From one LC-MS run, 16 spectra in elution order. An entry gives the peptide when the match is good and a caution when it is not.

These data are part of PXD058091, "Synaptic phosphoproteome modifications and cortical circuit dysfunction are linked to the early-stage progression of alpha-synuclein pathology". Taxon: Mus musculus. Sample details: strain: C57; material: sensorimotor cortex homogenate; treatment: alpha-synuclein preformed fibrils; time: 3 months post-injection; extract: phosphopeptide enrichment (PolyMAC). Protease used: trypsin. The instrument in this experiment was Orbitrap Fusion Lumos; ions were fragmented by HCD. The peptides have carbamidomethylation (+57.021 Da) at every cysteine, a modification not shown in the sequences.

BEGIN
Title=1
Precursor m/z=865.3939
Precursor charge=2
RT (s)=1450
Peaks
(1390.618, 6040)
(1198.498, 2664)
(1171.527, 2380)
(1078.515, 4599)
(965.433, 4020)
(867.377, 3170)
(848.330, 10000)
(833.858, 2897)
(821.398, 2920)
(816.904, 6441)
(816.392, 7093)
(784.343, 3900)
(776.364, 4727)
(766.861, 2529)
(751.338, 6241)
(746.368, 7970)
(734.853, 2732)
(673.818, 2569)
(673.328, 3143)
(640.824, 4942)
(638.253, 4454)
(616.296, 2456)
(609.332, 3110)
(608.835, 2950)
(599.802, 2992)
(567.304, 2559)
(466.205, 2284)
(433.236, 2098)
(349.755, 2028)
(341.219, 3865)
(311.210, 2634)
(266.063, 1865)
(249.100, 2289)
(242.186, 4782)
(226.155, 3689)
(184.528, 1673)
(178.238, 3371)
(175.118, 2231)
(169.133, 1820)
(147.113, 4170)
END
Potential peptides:
  LKS(ph)DGALVDCGTSAQK	very likely, 90%
Monoisotopic mass: 1728.7754 Da
Bond coverage: 6 of 15
Taxon: Mus musculus
Fragment annotation:
mz,ion
147.113,y1
242.186,b2
311.210,b3-H3PO4
341.219,int GALV
433.236,y4
751.338,y7
965.433,y9
1078.515,y10
1390.618,y14-H3PO4

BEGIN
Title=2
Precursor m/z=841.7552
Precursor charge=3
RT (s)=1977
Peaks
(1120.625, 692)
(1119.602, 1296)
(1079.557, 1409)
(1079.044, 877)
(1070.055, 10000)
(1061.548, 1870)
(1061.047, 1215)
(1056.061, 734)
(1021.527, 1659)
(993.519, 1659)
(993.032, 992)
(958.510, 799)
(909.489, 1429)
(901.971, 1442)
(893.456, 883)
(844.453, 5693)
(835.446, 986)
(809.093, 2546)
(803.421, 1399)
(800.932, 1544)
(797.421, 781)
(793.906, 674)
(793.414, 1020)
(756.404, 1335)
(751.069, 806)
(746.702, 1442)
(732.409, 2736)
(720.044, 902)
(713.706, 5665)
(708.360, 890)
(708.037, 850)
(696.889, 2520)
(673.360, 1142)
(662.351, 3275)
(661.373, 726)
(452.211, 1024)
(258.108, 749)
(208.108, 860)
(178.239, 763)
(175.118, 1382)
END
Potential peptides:
  GTKPGS(ph)LDSHAAGQPLPRPSVSQR	near certain, 99%
Monoisotopic mass: 2522.2391 Da
Bond coverage: 9 of 23
Fragment annotation:
mz,ion
175.118,y1
661.373,y12++
673.360,y6
696.889,y13++
732.409,y14++
800.932,y15++
809.093,parent-H3PO4+++
835.446,y16-H2O++
844.453,y16++
893.456,y17-NH3++
901.971,y17++
909.489,y8-NH3
958.510,y18++
993.032,y19-H3PO4++
1021.527,y20-H3PO4++
1070.055,y21-H3PO4++

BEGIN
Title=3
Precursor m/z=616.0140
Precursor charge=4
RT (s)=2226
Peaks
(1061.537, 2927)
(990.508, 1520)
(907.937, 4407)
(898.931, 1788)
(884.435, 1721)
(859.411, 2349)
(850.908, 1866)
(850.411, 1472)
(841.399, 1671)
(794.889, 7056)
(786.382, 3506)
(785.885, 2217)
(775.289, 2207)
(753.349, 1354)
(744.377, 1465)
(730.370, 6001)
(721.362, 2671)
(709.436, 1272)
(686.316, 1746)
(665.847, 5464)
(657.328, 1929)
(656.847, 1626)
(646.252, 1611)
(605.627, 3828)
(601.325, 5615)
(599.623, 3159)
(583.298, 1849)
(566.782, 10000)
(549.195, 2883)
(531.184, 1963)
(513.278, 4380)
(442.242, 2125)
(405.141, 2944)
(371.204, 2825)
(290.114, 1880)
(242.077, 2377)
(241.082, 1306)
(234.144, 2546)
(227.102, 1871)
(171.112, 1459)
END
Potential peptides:
  GS(ph)YGSDPEEEEYRQQLAAHSK	likely, 65%
  GSYGS(ph)DPEEEEYRQQLAAHSK	long shot, 30%
Taxon: Mus musculus
Fragment annotation for the leading candidate:
mz,ion
227.102,int PE
234.144,y2
290.114,b3-H3PO4
371.204,y3
442.242,y4
513.278,y5
549.195,b6-H3PO4
601.325,y10++
605.627,y15+++
646.252,b7-H3PO4
656.847,y11-H2O++
657.328,y11-NH3++
665.847,y11++
721.362,y12-H2O++
730.370,y12++
775.289,b8-H3PO4
785.885,y13-H2O++
786.382,y13-NH3++
794.889,y13++
850.411,y14-H2O++
850.908,y14-H2O++ isotope
859.411,y14++
898.931,y15-H2O++
907.937,y15++

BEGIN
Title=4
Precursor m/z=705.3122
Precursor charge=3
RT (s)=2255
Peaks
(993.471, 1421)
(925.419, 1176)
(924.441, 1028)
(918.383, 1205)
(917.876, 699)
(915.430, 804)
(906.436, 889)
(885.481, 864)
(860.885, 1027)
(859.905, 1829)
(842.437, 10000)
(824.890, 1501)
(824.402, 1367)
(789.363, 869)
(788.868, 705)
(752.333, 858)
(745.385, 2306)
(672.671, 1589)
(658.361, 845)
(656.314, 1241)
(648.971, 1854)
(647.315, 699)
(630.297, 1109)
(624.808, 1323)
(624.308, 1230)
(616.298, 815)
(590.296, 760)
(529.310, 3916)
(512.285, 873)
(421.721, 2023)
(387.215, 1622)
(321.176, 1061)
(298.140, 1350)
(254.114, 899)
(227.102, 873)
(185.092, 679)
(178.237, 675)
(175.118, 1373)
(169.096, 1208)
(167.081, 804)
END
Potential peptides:
  APEAAVS(ph)DDGKSDDELLSSK	very likely, 90%
Monoisotopic mass: 2112.9100 Da
Bond coverage: 6 of 19
Taxon: Mus musculus
Fragment annotation:
mz,ion
169.096,b2
298.140,b3
321.176,y3
647.315,y12++
788.868,y15-H3PO4++
789.363,y15-H3PO4++ isotope
859.905,y17-H3PO4++
906.436,y8
993.471,y9

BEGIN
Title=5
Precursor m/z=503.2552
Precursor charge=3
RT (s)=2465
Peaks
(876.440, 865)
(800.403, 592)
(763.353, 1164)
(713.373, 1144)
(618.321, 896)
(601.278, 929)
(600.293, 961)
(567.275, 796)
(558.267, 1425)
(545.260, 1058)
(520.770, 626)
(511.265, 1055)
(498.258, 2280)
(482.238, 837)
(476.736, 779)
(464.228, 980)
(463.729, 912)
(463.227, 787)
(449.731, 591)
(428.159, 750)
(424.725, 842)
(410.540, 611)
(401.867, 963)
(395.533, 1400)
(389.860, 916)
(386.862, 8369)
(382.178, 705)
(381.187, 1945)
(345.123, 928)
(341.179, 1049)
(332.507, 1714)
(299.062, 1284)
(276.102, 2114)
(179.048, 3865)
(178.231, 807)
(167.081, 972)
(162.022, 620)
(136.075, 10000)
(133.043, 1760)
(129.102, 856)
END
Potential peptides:
  S(ph)PNTAILIKDEAR	very likely, 90%
Monoisotopic mass: 1506.7443 Da
Bond coverage: 2 of 12
Taxon: Mus musculus
Fragment annotation:
mz,ion
167.081,b2-H3PO4
382.178,b4-H3PO4
567.275,b10++
618.321,y5

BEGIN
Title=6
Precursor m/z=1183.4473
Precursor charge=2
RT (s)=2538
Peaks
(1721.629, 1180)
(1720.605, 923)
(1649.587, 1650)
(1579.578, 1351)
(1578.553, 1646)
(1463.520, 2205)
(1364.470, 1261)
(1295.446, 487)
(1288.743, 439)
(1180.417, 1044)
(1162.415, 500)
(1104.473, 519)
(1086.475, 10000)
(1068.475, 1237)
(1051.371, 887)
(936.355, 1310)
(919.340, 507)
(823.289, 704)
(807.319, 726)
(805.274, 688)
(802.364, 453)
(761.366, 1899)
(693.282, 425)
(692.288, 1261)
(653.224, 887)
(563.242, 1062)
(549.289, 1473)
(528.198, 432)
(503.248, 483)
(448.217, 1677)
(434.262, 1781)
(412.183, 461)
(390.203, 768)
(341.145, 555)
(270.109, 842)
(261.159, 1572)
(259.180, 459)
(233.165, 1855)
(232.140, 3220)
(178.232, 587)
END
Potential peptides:
  FLESAAADVS(ph)DEDEDEDTDGR	near certain, 99%
Monoisotopic mass: 2364.8755 Da
Bond coverage: 11 of 20
Taxon: Mus musculus
Fragment annotation:
mz,ion
232.140,y2
233.165,a2
261.159,b2
390.203,b3
448.217,y4
563.242,y5
692.288,y6
807.319,y7
919.340,y8-NH3
936.355,y8
1051.371,y9
1162.415,y10-H2O
1180.417,y10
1295.446,y11
1364.470,y12-H3PO4
1463.520,y13-H3PO4
1578.553,y14-H3PO4
1649.587,y15-H3PO4

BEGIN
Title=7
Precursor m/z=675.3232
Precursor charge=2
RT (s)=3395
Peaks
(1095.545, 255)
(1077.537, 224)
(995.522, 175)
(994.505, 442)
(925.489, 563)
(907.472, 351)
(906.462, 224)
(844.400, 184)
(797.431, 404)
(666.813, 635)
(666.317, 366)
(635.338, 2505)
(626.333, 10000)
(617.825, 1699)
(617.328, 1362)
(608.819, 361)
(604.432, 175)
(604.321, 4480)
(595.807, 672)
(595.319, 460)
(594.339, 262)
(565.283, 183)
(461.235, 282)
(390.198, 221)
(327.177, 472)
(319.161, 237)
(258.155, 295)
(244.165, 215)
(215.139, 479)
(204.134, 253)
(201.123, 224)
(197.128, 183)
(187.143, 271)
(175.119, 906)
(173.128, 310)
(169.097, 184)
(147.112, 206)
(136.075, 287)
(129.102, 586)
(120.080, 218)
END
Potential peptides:
  RTS(ph)QGFGFTLR	near certain, 98%
Monoisotopic mass: 1348.6289 Da
Bond coverage: 4 of 10
Taxon: Mus musculus
Fragment annotation:
mz,ion
120.080,Imm-F
175.119,y1
187.143,int TL-CO
197.128,int TL-H2O
215.139,int TL
258.155,b2
327.177,b3-H3PO4
626.333,parent-H3PO4++
666.317,parent-H2O++
666.813,parent-NH3++
797.431,y7
907.472,y8-H2O
925.489,y8
994.505,y9-H3PO4
1077.537,b10-H3PO4
1095.545,y10-H3PO4

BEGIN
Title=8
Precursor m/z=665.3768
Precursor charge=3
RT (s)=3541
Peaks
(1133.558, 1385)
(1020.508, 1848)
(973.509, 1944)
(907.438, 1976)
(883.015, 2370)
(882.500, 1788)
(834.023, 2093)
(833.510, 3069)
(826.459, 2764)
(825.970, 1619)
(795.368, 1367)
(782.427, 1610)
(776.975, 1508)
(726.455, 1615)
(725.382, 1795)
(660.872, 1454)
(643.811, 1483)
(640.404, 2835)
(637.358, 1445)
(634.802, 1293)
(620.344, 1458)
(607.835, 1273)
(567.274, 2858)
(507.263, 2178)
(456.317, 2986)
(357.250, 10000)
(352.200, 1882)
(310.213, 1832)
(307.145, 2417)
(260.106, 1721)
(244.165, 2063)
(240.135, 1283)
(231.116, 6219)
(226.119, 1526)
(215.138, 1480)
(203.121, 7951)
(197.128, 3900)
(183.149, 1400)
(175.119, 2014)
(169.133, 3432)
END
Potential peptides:
  VMLTTAGGTKGT(ph)VIKVPLK	toss-up, 50%
  VMLTTAGGT(ph)KGTVIKVPLK	long shot, 35%
Taxon: Mus musculus
Fragment annotation for the leading candidate:
mz,ion
169.133,int VP-CO
197.128,int VP
203.121,a2
215.138,int LT
231.116,b2
310.213,int VPL
357.250,y3
456.317,y4
640.404,y13-H3PO4++
726.455,y15-H3PO4++
776.975,y16-H3PO4++
825.970,y16++
833.510,y17-H3PO4++
882.500,y17++

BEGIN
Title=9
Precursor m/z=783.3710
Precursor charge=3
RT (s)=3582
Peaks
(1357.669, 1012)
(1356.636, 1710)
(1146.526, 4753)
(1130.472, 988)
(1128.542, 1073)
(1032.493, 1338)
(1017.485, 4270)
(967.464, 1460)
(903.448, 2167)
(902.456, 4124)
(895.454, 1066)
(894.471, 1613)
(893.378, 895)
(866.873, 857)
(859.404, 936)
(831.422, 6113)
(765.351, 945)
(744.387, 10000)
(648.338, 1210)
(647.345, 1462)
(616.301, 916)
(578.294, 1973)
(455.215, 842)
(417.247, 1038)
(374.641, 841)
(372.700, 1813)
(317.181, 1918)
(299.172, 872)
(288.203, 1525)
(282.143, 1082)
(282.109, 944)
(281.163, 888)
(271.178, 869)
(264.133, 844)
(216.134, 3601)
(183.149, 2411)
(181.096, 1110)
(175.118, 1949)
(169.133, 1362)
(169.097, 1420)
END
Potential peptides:
  SKTPPSNLS(ph)PIEDASPTEELR	likely, 80%
  SKTPPS(ph)NLSPIEDASPTEELR	long shot, 15%
Taxon: Mus musculus
Fragment annotation for the leading candidate:
mz,ion
175.118,y1
216.134,b2
264.133,int PPS-H2O
271.178,y2-NH3
282.143,int PPS
288.203,y2
299.172,b3-H2O
317.181,b3
372.700,y6++
417.247,y3
455.215,int PIED
744.387,y6
831.422,y7
894.471,b9-H3PO4
902.456,y8
1017.485,y9
1146.526,y10

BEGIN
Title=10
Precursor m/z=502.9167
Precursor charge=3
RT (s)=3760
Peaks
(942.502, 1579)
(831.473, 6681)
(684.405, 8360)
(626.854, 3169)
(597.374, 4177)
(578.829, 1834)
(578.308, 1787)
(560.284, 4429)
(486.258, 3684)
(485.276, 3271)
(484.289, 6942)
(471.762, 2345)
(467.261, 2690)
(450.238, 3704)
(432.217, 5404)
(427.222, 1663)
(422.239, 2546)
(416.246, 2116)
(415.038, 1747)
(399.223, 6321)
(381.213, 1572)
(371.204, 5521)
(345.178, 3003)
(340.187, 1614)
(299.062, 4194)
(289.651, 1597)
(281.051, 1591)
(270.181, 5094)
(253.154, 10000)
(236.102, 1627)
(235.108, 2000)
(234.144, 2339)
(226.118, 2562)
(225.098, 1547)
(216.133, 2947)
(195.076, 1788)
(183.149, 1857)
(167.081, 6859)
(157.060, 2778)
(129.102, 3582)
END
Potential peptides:
  SS(ph)PPVQFSLLHSK	likely, 70%
  S(ph)SPPVQFSLLHSK	long shot, 30%
Taxon: Mus musculus
Fragment annotation for the leading candidate:
mz,ion
129.102,y1-H2O
157.060,b2-H3PO4
216.133,y2-H2O
234.144,y2
371.204,y3
416.246,y7++
422.239,int PPVQ
450.238,b5-H3PO4
467.261,y4-NH3
471.762,y8-NH3++
484.289,y4
597.374,y5
626.854,y11++
684.405,y6
831.473,y7
942.502,y8-NH3

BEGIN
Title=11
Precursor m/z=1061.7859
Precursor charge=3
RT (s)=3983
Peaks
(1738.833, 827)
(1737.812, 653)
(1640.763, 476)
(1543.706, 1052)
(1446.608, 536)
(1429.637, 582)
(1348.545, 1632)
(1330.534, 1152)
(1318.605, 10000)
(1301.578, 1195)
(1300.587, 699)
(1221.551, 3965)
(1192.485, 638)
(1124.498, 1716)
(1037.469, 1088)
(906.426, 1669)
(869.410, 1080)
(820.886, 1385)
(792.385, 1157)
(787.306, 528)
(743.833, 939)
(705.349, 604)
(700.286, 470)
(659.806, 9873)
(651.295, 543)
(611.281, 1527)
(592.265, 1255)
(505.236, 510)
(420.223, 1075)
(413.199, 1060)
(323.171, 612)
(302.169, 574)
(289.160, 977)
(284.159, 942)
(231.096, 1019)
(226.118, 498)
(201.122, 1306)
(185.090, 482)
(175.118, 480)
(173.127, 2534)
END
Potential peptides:
  SLTEMSSDFGHSS(ph)PPPQPPSMNSLSSENR	likely, 70%
  SLTEMSSDFGHS(ph)SPPPQPPSMNSLSSENR	long shot, 20%
  SLTEMS(ph)SDFGHSSPPPQPPSMNSLSSENR	long shot, 5%
  SLTEMSS(ph)DFGHSSPPPQPPSMNSLSSENR	long shot, 5%
Taxon: Mus musculus
Fragment annotation for the leading candidate:
mz,ion
173.127,a2
175.118,y1
185.090,int PS
201.122,b2
226.118,int PQ
231.096,int TE
284.159,b3-H2O
289.160,y2
302.169,b3
323.171,int PPQ
413.199,b4-H2O
420.223,int PPPQ
505.236,y4
592.265,y5
611.281,y11++
651.295,y12-NH3++
659.806,y12++
705.349,y6
792.385,y7
820.886,y15++
869.410,y16++
906.426,y8
1037.469,y9
1124.498,y10
1192.485,b11
1221.551,y11
1300.587,y12-H2O
1301.578,y12-NH3
1318.605,y12
1348.545,b13-H3PO4
1429.637,y13-NH3
1543.706,y14
1640.763,y15
1737.812,y16

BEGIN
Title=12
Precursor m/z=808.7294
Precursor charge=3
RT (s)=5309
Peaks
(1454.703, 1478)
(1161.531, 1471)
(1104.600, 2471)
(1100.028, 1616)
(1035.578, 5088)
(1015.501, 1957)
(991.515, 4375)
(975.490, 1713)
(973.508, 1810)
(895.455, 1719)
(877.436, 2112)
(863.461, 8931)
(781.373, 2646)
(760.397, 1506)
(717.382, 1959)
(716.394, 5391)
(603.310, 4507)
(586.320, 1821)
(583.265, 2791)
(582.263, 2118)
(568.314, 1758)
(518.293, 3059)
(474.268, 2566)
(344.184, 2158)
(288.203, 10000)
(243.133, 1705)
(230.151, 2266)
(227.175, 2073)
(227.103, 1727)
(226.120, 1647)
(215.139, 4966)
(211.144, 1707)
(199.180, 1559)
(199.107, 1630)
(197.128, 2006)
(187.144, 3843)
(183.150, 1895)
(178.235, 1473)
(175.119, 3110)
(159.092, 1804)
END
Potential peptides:
  ELTKNPET(ph)PTELQFIEADLR	very likely, 90%
  ELTKNPETPT(ph)ELQFIEADLR	long shot, 10%
Monoisotopic mass: 2423.1621 Da
Bond coverage: 11 of 19
Taxon: Mus musculus
Fragment annotation for the leading candidate:
mz,ion
175.119,y1
199.107,int PT
215.139,a2
227.103,int PE
230.151,int TK
243.133,b2
288.203,y2
344.184,b3
474.268,y4
568.314,b5-H2O
586.320,b5
603.310,y5
716.394,y6
863.461,y7
895.455,b8-H3PO4
973.508,y8-H2O
991.515,y8
1104.600,y9

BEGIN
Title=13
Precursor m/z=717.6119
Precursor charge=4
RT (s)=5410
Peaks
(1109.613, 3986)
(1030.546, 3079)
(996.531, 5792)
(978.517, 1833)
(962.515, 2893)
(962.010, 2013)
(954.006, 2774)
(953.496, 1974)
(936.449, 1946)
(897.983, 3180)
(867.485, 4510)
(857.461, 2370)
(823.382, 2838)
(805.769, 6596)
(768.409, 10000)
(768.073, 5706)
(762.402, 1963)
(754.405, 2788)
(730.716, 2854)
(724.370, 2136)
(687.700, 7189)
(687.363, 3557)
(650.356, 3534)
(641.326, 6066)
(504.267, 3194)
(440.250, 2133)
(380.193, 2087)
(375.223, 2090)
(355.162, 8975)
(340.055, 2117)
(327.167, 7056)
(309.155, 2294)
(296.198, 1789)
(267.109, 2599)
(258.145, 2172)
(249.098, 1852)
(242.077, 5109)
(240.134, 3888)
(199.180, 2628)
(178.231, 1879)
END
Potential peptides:
  GDS(ph)LILEHQWELEKLELLHEVEK	near certain, 99%
Monoisotopic mass: 2866.4154 Da
Bond coverage: 13 of 22
Taxon: Mus musculus
Fragment annotation:
mz,ion
242.077,b3-H3PO4
249.098,int EH-H2O
258.145,y2-H2O
267.109,int EH
340.055,b3
355.162,b4-H3PO4
375.223,y3
380.193,int LEH
504.267,y4
641.326,y5
687.363,y16+++
687.700,y16+++ isotope
754.405,y6
768.073,y18+++
768.409,y18+++ isotope
805.769,y19+++
867.485,y7
897.983,y14++
936.449,b15++
953.496,y15-NH3++
954.006,y15-NH3++ isotope
962.010,y15++
962.515,y15++ isotope
978.517,y8-H2O
996.531,y8
1030.546,y16++
1109.613,y9

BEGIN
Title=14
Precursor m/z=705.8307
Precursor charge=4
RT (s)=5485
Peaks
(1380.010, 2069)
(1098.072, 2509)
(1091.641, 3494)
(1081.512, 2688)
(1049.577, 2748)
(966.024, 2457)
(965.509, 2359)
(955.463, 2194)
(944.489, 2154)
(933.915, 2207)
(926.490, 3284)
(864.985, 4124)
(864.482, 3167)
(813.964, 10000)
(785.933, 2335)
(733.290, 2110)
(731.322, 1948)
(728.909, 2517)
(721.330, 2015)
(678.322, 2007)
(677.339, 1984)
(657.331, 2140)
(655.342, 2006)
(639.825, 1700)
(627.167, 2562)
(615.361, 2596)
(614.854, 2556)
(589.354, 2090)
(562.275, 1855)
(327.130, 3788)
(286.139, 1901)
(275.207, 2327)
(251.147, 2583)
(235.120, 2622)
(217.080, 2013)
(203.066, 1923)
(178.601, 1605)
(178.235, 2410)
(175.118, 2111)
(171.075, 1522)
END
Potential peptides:
  DSS(ph)QEYTDSTGIDLHEFLVNTLKK	likely, 65%
  DSSQEY(ph)TDSTGIDLHEFLVNTLKK	long shot, 10%
  DSSQEYT(ph)DSTGIDLHEFLVNTLKK	long shot, 5%
  DS(ph)SQEYTDSTGIDLHEFLVNTLKK	long shot, 5%
Taxon: Mus musculus
Fragment annotation for the leading candidate:
mz,ion
203.066,b2
275.207,y2
286.139,int GID
614.854,y10++
615.361,y10++ isotope
627.167,b5
728.909,y12++
813.964,y14++
864.482,y15++
864.985,y15++ isotope
965.509,y17++
1091.641,y9

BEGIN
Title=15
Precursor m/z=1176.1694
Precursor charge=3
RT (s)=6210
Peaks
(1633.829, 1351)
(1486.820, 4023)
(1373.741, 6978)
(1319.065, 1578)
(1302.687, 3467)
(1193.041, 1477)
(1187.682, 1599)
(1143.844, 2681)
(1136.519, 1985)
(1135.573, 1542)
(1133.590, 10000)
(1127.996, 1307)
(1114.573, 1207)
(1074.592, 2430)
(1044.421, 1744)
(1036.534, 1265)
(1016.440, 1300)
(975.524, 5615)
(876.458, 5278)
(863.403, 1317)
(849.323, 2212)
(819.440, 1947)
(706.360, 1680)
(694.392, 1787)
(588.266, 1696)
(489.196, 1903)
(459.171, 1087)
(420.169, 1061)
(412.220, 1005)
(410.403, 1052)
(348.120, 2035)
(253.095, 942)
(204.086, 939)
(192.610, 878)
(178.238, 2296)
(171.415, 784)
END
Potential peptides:
  (ac)-VDYSVWDHIEVS(ph)DDEDETHPNIDTASLFR	long shot, 30%
  (ac)-VDYS(ph)VWDHIEVSDDEDETHPNIDTASLFR	long shot, 30%
  (ac)-VDYSVWDHIEVSDDEDET(ph)HPNIDTASLFR	long shot, 30%
Taxon: Mus musculus
Fragment annotation for the leading candidate:
mz,ion
420.169,b3
489.196,b4-H2O
588.266,b5-H2O
694.392,y6
1036.534,y9
1133.590,y10
1136.519,y20-H3PO4++
1193.041,y21-H3PO4++
1319.065,y23-H3PO4++

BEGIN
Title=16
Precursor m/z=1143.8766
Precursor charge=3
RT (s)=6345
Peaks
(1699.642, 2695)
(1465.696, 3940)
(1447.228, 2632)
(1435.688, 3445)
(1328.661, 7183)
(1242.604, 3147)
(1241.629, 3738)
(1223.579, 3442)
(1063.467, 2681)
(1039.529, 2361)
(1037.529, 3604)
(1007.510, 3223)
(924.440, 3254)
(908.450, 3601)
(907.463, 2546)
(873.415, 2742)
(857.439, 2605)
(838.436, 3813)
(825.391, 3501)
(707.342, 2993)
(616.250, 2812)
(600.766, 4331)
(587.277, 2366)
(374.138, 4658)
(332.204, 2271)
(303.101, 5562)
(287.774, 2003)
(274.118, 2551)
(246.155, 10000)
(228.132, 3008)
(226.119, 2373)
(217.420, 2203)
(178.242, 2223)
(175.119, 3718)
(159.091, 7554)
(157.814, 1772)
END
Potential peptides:
  LSWGTENLDNVALSSS(ph)PIHSGFLVSFMVDAR	long shot, 30%
  LSWGTENLDNVALS(ph)SSPIHSGFLVSFMVDAR	long shot, 10%
  LSWGTENLDNVALSS(ph)SPIHSGFLVSFMVDAR	long shot, 10%
  LS(ph)WGTENLDNVALSSSPIHSGFLVSFMVDAR	long shot, 5%
Fragment annotation for the leading candidate:
mz,ion
159.091,Imm-W
175.119,y1
246.155,y2
825.391,y7
838.436,y15++
1241.629,y11
1328.661,y12